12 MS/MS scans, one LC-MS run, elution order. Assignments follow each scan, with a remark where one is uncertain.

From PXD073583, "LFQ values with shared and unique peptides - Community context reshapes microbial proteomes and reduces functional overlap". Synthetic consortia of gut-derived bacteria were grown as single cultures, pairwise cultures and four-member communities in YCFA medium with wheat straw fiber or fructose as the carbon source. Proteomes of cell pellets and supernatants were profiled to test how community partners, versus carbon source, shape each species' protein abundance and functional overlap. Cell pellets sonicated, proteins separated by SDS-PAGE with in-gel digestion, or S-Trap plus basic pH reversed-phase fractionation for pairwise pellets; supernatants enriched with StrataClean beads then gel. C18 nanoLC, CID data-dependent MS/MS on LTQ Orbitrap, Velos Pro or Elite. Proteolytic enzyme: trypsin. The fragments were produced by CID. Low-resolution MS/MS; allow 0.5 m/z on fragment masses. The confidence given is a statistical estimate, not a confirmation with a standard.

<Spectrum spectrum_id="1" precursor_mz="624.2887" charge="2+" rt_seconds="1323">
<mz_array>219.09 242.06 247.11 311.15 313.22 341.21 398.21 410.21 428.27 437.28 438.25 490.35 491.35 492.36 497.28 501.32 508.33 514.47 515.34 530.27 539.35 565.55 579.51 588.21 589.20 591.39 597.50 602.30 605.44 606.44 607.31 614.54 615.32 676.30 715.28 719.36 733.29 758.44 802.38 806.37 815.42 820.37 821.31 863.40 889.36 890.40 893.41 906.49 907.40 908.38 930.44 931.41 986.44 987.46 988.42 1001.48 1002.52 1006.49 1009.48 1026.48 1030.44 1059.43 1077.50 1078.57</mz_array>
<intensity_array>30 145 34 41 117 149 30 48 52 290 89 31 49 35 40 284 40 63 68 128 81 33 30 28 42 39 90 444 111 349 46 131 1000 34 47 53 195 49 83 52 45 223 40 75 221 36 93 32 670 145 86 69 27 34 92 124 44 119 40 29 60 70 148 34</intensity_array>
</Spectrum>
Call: FVAN[+0.9840]GGPNGGDGGK [40%]
Marked peaks: 930.44 = y11, 1001.48 = y12, 501.32 = y12^2, 247.11 = b2, 987.46 = b11, 530.27 = b6-NH3, 1026.48 = b12-H2O, 219.09 = a2, 615.32 = prec-H2O^2, 1002.52 = y12 iso1

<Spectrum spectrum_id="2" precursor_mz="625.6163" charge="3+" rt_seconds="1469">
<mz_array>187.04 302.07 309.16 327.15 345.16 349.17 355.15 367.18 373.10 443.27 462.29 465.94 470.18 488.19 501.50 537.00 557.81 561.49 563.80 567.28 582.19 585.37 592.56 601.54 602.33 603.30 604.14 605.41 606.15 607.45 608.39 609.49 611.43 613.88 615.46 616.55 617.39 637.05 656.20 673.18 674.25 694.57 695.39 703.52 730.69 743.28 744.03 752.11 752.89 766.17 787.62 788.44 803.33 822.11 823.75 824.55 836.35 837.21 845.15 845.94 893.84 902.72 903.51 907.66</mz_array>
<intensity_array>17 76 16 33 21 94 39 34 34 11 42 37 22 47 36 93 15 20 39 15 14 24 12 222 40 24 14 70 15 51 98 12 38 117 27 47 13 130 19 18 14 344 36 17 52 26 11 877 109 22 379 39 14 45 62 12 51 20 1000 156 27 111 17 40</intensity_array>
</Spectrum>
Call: ADDADDAEAATEEKPK[+43.0058]R [65%]; or ADDADDAEAATEEK[+43.0058]PKR [10%]
The peaks do not settle the modification site.
Marked peaks for the leading candidate: 537.00 = y9^2, 601.54 = y10^2, 637.05 = y11^2, 694.57 = y12^2, 752.11 = y13^2, 787.62 = y14^2, 845.15 = y15^2, 902.72 = y16^2, 302.07 = b3, 373.10 = b4, 488.19 = b5, 355.15 = b4-H2O, 470.18 = b5-H2O

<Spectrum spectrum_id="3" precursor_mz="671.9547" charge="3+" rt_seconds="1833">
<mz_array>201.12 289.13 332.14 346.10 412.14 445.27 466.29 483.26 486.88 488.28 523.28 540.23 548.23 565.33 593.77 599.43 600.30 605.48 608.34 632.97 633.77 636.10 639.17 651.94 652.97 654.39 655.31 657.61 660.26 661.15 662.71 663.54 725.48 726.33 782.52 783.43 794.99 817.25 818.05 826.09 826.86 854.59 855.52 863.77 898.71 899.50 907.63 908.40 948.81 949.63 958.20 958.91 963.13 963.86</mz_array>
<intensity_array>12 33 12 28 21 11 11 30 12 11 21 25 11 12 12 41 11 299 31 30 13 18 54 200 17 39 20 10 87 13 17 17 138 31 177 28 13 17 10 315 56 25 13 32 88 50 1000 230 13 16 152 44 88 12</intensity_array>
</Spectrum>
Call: VTYSNFSNETSEN[+0.9840]HNNR [45%]; or VTYSNFSN[+0.9840]ETSENHNNR [35%]; or VTYSNFSNETSENHN[+0.9840]NR [10%]
The peaks do not settle the modification site.
Protein's organism: Butyrivibrio fibrisolvens
Marked peaks for the leading candidate: 289.13 = y2, 540.23 = y4, 608.34 = y10^2, 651.94 = y11^2, 725.48 = y12^2, 782.52 = y13^2, 826.09 = y14^2, 907.63 = y15^2, 605.48 = y15^3, 958.20 = y16^2, 639.17 = y16^3, 523.28 = y4-NH3, 346.10 = b3-H2O, 898.71 = y15-H2O^2 or y15-NH3^2

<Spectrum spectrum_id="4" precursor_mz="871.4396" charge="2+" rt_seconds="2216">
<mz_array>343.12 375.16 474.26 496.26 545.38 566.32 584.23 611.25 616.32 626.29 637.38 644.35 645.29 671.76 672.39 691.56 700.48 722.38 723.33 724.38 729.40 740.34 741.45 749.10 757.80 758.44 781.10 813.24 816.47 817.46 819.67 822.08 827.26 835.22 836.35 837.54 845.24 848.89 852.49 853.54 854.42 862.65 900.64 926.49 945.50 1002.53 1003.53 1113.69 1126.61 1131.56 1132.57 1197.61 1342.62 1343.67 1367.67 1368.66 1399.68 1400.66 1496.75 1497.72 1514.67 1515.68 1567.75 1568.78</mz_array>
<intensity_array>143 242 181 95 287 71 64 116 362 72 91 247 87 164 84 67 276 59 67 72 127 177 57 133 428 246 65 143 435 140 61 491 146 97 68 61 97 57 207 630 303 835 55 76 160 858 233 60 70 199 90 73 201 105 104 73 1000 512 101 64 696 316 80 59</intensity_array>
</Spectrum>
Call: VKN[+0.9840]GPNEGESLAAVAER [95%]
Calculated monoisotopic mass: 1740.8642 Da
Intensity explained: 76%
Bonds covered: 14 of 16
Protein's organism: Butyrivibrio fibrisolvens
Marked peaks: 375.16 = y3, 474.26 = y4, 545.38 = y5, 616.32 = y6, 729.40 = y7, 816.47 = y8, 945.50 = y9, 1002.53 = y10, 1131.56 = y11, 566.32 = y11^2, 1342.62 = y13, 671.76 = y13^2, 1399.68 = y14, 700.48 = y14^2, 1514.67 = y15, 757.80 = y15^2, 822.08 = y16^2, 343.12 = b3, 611.25 = b6, 740.34 = b7, 926.49 = b9, 1126.61 = b11, 1197.61 = b12, 1367.67 = b14, 1567.75 = b16, 1113.69 = y11-H2O, 691.56 = y14-H2O^2, 1496.75 = y15-H2O, 749.10 = y15-H2O^2, 722.38 = b7-H2O, 723.33 = b7-NH3, 862.65 = prec-H2O^2, 741.45 = b7 iso1, 817.46 = y8 iso1, 1003.53 = y10 iso1, 1132.57 = y11 iso1, 1343.67 = y13 iso1, 1368.66 = b14 iso1, 1400.66 = y14 iso1, 1515.68 = y15 iso1, 1568.78 = b16 iso1

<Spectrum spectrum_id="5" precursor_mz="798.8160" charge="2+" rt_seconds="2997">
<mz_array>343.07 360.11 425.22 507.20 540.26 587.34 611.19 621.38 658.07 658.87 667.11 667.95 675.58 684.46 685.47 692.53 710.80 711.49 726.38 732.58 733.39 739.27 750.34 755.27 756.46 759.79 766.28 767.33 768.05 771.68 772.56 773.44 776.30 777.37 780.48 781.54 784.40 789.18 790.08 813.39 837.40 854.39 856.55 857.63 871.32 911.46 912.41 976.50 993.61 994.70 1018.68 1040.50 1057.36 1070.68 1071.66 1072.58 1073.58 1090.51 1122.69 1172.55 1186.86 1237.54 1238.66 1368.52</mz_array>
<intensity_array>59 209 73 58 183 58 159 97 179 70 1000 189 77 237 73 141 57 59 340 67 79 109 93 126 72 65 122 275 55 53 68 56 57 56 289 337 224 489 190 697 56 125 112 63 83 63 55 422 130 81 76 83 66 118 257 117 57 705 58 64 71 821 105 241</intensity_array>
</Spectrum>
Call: NNMFNYSN[+0.9840]ADYDK [99%]
Calculated monoisotopic mass: 1595.6198 Da
Intensity explained: 48%
Bonds covered: 9 of 12
Protein's organism: Butyrivibrio fibrisolvens
Marked peaks: 425.22 = y3, 540.26 = y4, 611.19 = y5, 726.38 = y6, 813.39 = y7, 976.50 = y8, 1090.51 = y9, 1237.54 = y10, 1368.52 = y11, 360.11 = b3, 507.20 = b4, 621.38 = b5, 784.40 = b6, 871.32 = b7, 1057.36 = b9, 1172.55 = b10, 343.07 = b3-NH3, 766.28 = b6-H2O, 767.33 = b6-NH3, 854.39 = b7-NH3, 1040.50 = b9-NH3, 1238.66 = y10 iso1

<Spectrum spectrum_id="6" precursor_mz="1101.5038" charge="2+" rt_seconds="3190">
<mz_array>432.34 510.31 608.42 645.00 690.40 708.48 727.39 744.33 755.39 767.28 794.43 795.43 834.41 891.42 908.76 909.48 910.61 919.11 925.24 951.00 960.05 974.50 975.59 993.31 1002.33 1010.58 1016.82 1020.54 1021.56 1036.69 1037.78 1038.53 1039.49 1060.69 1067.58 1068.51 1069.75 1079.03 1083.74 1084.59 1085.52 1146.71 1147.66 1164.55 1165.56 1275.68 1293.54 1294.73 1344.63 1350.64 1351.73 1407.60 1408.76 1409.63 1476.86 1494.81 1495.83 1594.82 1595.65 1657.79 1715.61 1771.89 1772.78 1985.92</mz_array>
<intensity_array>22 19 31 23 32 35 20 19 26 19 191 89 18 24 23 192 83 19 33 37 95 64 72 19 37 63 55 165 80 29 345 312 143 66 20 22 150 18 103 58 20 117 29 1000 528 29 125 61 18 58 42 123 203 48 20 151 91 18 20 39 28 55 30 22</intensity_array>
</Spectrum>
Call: GLIM[+15.9949]GGYSGGEPGTN[+0.9840]GEFSGVAK [90%]
Calculated monoisotopic mass: 2200.9947 Da
Intensity explained: 64%
Bonds covered: 12 of 22
Protein's organism: Butyrivibrio fibrisolvens
Marked peaks: 608.42 = y6, 794.43 = y8, 1010.58 = y10, 1067.58 = y11, 1164.55 = y12, 1350.64 = y14, 1407.60 = y15, 1494.81 = y16, 1657.79 = y17, 1771.89 = y19, 960.05 = y20^2, 1016.82 = y21^2, 708.48 = b7, 1408.76 = b15, 1594.82 = b17, 1146.71 = y12-H2O, 1476.86 = y16-H2O, 951.00 = y20-H2O^2, 690.40 = b7-H2O, 834.41 = b9-H2O, 1020.54 = b11-H2O, 909.48 = b10 or y9, 1293.54 = b14 or y13, 1021.56 = b11-H2O iso1, 1165.56 = y12 iso1, 1351.73 = y14 iso1, 1409.63 = b15 iso1, 1495.83 = y16 iso1, 1595.65 = b17 iso1, 1772.78 = y19 iso1

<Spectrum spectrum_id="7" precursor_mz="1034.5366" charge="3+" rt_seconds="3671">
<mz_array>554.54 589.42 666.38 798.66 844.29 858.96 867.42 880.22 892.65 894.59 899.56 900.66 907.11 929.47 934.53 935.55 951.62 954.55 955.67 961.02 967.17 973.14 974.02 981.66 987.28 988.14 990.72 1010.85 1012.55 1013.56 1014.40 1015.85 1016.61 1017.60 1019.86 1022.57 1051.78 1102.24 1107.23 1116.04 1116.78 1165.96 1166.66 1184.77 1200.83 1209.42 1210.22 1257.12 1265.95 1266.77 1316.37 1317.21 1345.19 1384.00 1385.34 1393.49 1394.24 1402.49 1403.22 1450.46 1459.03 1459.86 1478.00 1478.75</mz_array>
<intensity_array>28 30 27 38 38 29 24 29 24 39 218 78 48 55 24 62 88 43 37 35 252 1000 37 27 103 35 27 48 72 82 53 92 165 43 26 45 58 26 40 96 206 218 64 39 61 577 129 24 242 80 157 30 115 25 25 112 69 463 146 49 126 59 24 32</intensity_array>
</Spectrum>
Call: ALLN[+0.9840]GTLSVEEANTENTASTAIPETKPISK via the M+1 peak [50%]; or ALLNGTLSVEEAN[+0.9840]TENTASTAIPETKPISK via the M+1 peak [25%]; or ALLNGTLSVEEANTEN[+0.9840]TASTAIPETKPISK via the M+1 peak [15%]
Protein's organism: Butyrivibrio fibrisolvens
Marked peaks for the leading candidate: 899.56 = y8, 1012.55 = y9, 1184.77 = y11, 894.59 = y17^2, 951.62 = y18^2, 987.28 = y19^2, 1051.78 = y20^2, 1116.04 = y21^2, 1165.96 = y22^2, 1209.42 = y23^2, 1265.95 = y24^2, 1316.37 = y25^2, 1402.49 = y27^2, 1459.03 = y28^2, 973.14 = y28^3, 1166.66 = y11-H2O, 666.38 = b7-H2O, 967.17 = y28-H2O^3 or y28-NH3^3, 900.66 = y8 iso1

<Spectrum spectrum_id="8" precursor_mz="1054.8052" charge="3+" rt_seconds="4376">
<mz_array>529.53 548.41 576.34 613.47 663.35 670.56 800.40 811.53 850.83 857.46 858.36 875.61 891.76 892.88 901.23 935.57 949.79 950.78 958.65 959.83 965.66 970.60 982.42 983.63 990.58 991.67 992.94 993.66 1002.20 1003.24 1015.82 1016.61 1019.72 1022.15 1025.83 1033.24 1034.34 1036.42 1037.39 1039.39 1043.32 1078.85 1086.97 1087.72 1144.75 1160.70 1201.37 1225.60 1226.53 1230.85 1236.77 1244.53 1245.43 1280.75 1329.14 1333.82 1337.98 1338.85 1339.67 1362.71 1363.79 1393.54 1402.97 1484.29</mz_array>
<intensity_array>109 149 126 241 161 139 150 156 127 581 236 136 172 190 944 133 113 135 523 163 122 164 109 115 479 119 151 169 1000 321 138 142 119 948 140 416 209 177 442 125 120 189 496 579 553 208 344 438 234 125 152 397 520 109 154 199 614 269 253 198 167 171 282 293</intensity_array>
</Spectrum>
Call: VPYEWSLDGISN[+0.9840]TQTMNPASLGHDDEER [40%]; or VPYEWSLDGISNTQ[+0.9840]TMNPASLGHDDEER [30%]; or VPYEWSLDGISNTQTMN[+0.9840]PASLGHDDEER [25%]
The peaks do not settle the modification site.
Protein's organism: Butyrivibrio fibrisolvens
Marked peaks for the leading candidate: 548.41 = y4, 663.35 = y5, 800.40 = y6, 857.46 = y7, 970.60 = y8, 529.53 = y9^2, 1225.60 = y11, 613.47 = y11^2, 670.56 = y12^2, 850.83 = y15^2, 901.23 = y16^2, 958.65 = y17^2, 1002.20 = y18^2, 1086.97 = y20^2, 1144.75 = y21^2, 1201.37 = y22^2, 1244.53 = y23^2, 1337.98 = y24^2, 1022.15 = y27^3, 875.61 = b7, 990.58 = b8, 1160.70 = b10, 1362.71 = b12, 858.36 = y7 iso1, 991.67 = b8 iso1, 1226.53 = y11 iso1, 1363.79 = b12 iso1

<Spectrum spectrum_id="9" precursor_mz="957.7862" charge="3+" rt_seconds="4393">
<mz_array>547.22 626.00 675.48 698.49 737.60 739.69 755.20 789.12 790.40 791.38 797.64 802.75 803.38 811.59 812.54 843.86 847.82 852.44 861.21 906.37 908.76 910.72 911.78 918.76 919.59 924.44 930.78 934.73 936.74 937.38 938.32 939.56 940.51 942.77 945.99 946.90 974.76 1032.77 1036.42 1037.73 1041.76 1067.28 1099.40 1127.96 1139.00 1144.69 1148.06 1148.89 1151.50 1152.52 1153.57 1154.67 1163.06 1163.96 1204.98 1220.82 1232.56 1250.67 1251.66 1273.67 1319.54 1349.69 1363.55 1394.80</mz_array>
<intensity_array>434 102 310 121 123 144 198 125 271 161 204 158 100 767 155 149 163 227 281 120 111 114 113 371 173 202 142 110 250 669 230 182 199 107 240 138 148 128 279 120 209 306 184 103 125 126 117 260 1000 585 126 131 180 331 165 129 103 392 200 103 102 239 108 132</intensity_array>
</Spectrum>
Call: SFNDLYALKDQVNLVDVM[+15.9949]DGAN[+0.9840]GAER [95%]
Calculated monoisotopic mass: 2870.3393 Da
Intensity explained: 63%
Bonds covered: 17 of 25
Protein's organism: Butyrivibrio fibrisolvens
Marked peaks: 547.22 = y5, 675.48 = y7, 790.40 = y8, 937.38 = y9, 1036.42 = y10, 1151.50 = y11, 1250.67 = y12, 626.00 = y12^2, 1363.55 = y13, 739.69 = y14^2, 789.12 = y15^2, 910.72 = y17^2, 974.76 = y18^2, 1148.06 = y21^2, 1204.98 = y22^2, 1319.54 = y24^2, 924.44 = b8, 1394.80 = b12, 755.20 = b13^2, 861.21 = b15^2, 918.76 = b16^2, 1041.76 = b18^2, 1099.40 = b19^2, 1127.96 = b20^2, 1163.06 = b21^2, 1220.82 = b22^2, 1232.56 = y12-H2O, 906.37 = b8-H2O, 811.59 = b14^2 or b7, 791.38 = y8 iso1, 938.32 = y9 iso1, 1152.52 = y11 iso1, 1251.66 = y12 iso1

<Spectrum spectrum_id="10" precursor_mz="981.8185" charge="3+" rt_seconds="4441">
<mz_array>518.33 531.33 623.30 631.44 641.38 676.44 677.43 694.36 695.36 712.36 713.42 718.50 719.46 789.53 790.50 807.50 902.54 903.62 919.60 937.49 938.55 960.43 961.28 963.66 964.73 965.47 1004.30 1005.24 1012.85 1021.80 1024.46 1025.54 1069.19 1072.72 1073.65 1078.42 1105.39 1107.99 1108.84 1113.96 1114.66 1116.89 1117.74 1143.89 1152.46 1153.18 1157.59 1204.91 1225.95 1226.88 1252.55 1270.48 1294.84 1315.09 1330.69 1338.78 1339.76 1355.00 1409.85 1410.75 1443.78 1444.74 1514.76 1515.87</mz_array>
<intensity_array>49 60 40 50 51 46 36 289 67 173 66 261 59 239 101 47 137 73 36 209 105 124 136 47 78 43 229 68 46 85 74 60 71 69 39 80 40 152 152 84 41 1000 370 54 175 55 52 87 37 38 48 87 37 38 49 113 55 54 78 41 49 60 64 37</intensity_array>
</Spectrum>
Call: AAYTSFAPGASPSYGAEQN[+0.9840]GLLASLNSVAK [80%]; or AAYTSFAPGASPSYGAEQ[+0.9840]NGLLASLNSVAK [10%]
The peaks do not settle the modification site.
Protein's organism: Butyrivibrio fibrisolvens
Marked peaks for the leading candidate: 518.33 = y5, 631.44 = y6, 718.50 = y7, 789.53 = y8, 902.54 = y9, 1072.72 = y11, 1444.74 = y14, 960.43 = y19^2, 1004.30 = y20^2, 1116.89 = y23^2, 1152.46 = y24^2, 641.38 = b6, 712.36 = b7, 937.49 = b10, 1024.46 = b11, 1021.80 = b21^2, 1078.42 = b22^2, 1113.96 = b23^2, 1270.48 = b26^2, 623.30 = b6-H2O, 694.36 = b7-H2O, 1204.91 = b25-H2O^2, 695.36 = b7-H2O iso1, 713.42 = b7 iso1, 719.46 = y7 iso1, 790.50 = y8 iso1, 903.62 = y9 iso1, 938.55 = b10 iso1, 1025.54 = b11 iso1, 1073.65 = y11 iso1

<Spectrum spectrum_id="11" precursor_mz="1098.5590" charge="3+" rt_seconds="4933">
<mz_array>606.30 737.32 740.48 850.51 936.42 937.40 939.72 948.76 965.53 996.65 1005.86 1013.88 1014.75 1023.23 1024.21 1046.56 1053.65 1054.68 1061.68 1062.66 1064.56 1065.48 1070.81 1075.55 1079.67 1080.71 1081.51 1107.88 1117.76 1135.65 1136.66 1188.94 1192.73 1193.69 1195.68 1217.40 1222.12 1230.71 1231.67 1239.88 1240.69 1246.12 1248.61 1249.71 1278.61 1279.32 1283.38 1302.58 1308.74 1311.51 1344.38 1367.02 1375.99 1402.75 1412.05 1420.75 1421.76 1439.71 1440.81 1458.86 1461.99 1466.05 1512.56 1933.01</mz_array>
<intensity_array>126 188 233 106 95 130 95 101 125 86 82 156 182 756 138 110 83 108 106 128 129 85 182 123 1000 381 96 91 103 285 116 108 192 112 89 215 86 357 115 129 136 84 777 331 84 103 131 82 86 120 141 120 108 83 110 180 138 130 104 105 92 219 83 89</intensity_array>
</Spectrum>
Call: IGATTVEGMGFAIPISDVIDLINDLMNEDTK via the M+1 peak [90%]
Calculated monoisotopic mass: 3291.6254 Da
Intensity explained: 64%
Bonds covered: 16 of 30
Protein's organism: Butyrivibrio fibrisolvens
Marked peaks: 606.30 = y5, 737.32 = y6, 850.51 = y7, 965.53 = y8, 1192.73 = y10, 1420.75 = y12, 1023.23 = y18^2, 1188.94 = y21^2, 1217.40 = y22^2, 1311.51 = y24^2, 1375.99 = y25^2, 1064.56 = b11, 1135.65 = b12, 1248.61 = b13, 1458.86 = b15, 937.40 = b19^2, 1107.88 = b22^2, 1222.12 = b24^2, 1278.61 = b25^2, 1344.38 = b26^2, 1466.05 = b28^2, 1402.75 = y12-H2O, 1070.81 = y19-H2O^2, 1046.56 = b11-H2O, 1230.71 = b13-H2O, 1079.67 = y9 or y19^2, 1065.48 = b11 iso1, 1136.66 = b12 iso1, 1193.69 = y10 iso1, 1231.67 = b13-H2O iso1, 1249.71 = b13 iso1, 1421.76 = y12 iso1

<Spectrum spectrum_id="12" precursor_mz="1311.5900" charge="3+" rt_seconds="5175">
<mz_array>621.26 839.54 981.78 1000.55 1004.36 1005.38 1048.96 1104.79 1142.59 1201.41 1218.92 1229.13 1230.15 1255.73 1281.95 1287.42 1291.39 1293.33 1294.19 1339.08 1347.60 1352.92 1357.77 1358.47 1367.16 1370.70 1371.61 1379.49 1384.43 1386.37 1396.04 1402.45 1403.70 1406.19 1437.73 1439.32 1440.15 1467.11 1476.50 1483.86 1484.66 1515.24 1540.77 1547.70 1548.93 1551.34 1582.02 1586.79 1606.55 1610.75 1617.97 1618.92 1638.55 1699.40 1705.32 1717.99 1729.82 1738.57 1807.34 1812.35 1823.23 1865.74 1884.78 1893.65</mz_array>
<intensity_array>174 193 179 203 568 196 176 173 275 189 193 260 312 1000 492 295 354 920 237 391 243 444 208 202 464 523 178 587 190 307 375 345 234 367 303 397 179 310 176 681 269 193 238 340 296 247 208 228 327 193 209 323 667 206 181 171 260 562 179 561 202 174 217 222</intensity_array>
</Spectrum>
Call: IEKIEIDDDALDLGN[+0.9840]ADEDELEEFAEDVESLFSGF [70%]
Marked peaks: 1000.55 = y9, 1347.60 = y12, 1476.50 = y13, 1142.59 = b10, 1255.73 = b11, 1370.70 = b12, 1483.86 = b13, 1540.77 = b14, 1229.13 = b22^2, 1367.16 = b24^2, 1402.45 = b25^2, 1467.11 = b26^2, 1638.55 = b29^2, 1812.35 = b32^2, 1884.78 = b34^2, 1729.82 = b31-H2O^2, 1371.61 = b12 iso1